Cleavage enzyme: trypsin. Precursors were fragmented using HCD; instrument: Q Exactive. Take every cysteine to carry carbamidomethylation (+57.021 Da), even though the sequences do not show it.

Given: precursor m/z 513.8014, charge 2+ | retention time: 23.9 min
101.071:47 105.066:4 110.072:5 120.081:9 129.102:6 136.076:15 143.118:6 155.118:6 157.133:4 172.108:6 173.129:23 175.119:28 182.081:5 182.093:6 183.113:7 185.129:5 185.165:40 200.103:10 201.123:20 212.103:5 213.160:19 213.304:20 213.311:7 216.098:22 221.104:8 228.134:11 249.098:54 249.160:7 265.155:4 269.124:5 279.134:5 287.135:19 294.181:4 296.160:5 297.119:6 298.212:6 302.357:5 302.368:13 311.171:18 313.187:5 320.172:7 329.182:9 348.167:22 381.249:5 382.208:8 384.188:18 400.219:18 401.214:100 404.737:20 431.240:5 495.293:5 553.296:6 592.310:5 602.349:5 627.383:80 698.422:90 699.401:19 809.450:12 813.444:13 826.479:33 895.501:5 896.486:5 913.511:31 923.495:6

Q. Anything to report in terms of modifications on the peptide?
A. Modifications to report: none.

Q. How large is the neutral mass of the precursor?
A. First m/z − 1.00728, then × 2: 1025.588 Da.

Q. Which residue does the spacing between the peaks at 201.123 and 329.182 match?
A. They sit 128.059 apart, and that matches glutamine (Q) (residue mass 128.059).

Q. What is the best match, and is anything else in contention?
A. {"LSQALLPER": "99%"}

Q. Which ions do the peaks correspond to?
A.
101.07 → Imm-Q
157.13 → internal-AL-CO
172.11 → internal-QA-CO
173.13 → a2
175.12 → y1
183.11 → b2-H2O
185.13 → internal-AL
200.10 → internal-QA
201.12 → b2
216.10 → internal-SQ
287.14 → y2-NH3
298.21 → internal-ALL
311.17 → b3-H2O
313.19 → internal-QAL
329.18 → b3
382.21 → b4-H2O
384.19 → y3-NH3
400.22 → b4
401.21 → y3
404.74 → y7-H2O++
495.29 → b5-H2O
627.38 → y5
698.42 → y6
809.45 → y7-NH3
826.48 → y7
895.50 → y8-H2O
896.49 → y8-NH3
913.51 → y8

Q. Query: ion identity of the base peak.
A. m/z 401.214 corresponds to y3, i.e. the last 3 residues (PER), charge 1+.

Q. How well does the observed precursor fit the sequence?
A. The expected m/z is 513.8007, making the error +1.3 ppm.

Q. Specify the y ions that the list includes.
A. y1, y3, y5, y6, y7 and y8.